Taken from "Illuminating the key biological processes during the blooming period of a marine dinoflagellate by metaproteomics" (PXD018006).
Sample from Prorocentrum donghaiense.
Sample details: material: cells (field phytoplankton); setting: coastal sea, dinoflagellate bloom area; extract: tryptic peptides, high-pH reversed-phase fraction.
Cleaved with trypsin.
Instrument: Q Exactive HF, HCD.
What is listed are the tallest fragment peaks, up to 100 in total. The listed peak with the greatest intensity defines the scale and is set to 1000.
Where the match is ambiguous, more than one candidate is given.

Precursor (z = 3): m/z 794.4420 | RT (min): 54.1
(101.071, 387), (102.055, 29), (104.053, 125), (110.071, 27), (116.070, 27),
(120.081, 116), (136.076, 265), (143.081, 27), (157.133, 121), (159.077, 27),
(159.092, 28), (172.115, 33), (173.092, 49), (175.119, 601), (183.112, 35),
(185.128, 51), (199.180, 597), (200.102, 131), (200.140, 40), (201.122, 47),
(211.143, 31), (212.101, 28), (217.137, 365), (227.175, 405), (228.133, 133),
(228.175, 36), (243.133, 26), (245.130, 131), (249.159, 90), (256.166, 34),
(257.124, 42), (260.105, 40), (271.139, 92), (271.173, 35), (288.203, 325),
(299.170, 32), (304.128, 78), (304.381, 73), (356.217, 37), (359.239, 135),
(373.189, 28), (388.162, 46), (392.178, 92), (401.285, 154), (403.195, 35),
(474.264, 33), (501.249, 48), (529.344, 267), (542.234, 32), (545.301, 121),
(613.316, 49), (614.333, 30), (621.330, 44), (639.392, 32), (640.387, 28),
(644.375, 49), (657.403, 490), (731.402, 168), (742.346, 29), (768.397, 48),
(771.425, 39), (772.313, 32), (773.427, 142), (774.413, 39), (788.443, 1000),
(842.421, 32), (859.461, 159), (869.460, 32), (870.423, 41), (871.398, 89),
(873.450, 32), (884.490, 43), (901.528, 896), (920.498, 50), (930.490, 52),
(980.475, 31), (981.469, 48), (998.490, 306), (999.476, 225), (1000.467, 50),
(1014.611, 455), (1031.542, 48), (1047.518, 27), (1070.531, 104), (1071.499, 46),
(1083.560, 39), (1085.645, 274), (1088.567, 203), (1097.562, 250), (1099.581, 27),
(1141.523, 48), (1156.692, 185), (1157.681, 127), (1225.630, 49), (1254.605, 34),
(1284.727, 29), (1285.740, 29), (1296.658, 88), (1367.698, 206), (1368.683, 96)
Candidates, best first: no reliable match
Observed mass: 2380.304 Da